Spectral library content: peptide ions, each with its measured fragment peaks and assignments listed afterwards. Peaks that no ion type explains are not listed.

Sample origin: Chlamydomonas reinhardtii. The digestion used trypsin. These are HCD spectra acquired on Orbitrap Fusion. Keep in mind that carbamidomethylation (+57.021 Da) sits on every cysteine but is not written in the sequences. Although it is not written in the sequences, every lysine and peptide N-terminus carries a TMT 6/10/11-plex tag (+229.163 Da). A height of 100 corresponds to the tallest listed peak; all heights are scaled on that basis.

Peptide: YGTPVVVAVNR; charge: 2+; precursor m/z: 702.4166
[1115.658, 6] <b9>
[1011.591, 25] <y10>
[945.558, 8] <b7>
[853.526, 33] <y8>
[846.491, 21] <b6>
[747.423, 17] <b5>
[693.414, 23] <prec-H2O++>
[551.306, 20] <b3>
[450.255, 7] <b2>
[393.234, 8] <b1>
[365.240, 6] <a1>
[272.135, 10] <y2-NH3>
[230.170, 100] <intact tag>
[175.119, 35] <y1>
[158.093, 7] <y1-NH3>
[136.075, 11] <imm. Y>
ID confidence: firm

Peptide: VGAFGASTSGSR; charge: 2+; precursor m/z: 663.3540
[1151.573, 14] <b11>
[1064.567, 9] <b10>
[997.469, 100] <y11>
[902.488, 10] <b8-H2O>
[869.404, 27] <y9>
[819.454, 24] <b7>
[732.423, 26] <b6>
[722.341, 22] <y8>
[661.386, 10] <b5>
[654.350, 58] <prec-H2O++>
[604.365, 9] <b4>
[457.297, 18] <b3>
[389.176, 11] <y4-NH3>
[386.259, 14] <b2>
[329.240, 38] <b1>
[301.243, 38] <a1>
[230.171, 87] <intact tag>
[175.119, 40] <y1>
[158.092, 10] <y1-NH3>
ID confidence: firm

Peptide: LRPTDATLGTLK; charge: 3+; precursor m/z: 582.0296
[984.568, 26] <b7>
[967.535, 14] <b7-NH3>
[956.571, 8] <a7>
[932.601, 40] <y7>
[861.560, 12] <y6>
[812.481, 12] <b5>
[760.515, 28] <y5>
[684.903, 9] <b11++>
[647.431, 100] <y4>
[628.365, 24] <b10++>
[619.364, 11] <b10-H2O++>
[614.367, 9] <y10-H2O++>
[590.409, 29] <y3>
[577.842, 34] <b9++>
[576.029, 44] <prec-H2O+++>
[549.331, 33] <b8++>
[492.789, 38] <b7++>
[489.359, 32] <y2>
[483.783, 11] <b7-H2O++>
[442.263, 9] <b6++>
[406.746, 84] <b5++>
[376.276, 96] <y1>
[230.170, 35] <intact tag>
ID confidence: firm

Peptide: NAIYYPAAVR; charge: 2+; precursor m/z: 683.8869
[1093.588, 24] <b8>
[1065.600, 6] <a8>
[1023.561, 55] <y9>
[1022.557, 23] <b7>
[952.525, 44] <y8>
[854.462, 100] <b5>
[839.442, 58] <y7>
[826.470, 12] <a5>
[691.399, 85] <b4>
[675.379, 45] <prec-NH3++>
[663.400, 11] <a4>
[528.335, 52] <b3>
[513.315, 22] <y5>
[500.343, 11] <a3>
[496.287, 19] <y5-NH3>
[415.250, 50] <b2>
[387.254, 19] <a2>
[345.223, 6] <y3>
[344.214, 38] <b1>
[339.204, 7] <int(PAAV)>
[328.197, 9] <y3-NH3>
[316.219, 12] <a1>
[257.161, 11] <y5++>
[240.135, 15] <int(PAA)>
[230.170, 53] <intact tag>
[175.119, 58] <y1>
[169.097, 6] <int(PA)>
[158.092, 7] <y1-NH3>
[136.076, 23] <imm. Y>
[112.087, 4] <imm. R-NH3>
ID confidence: firm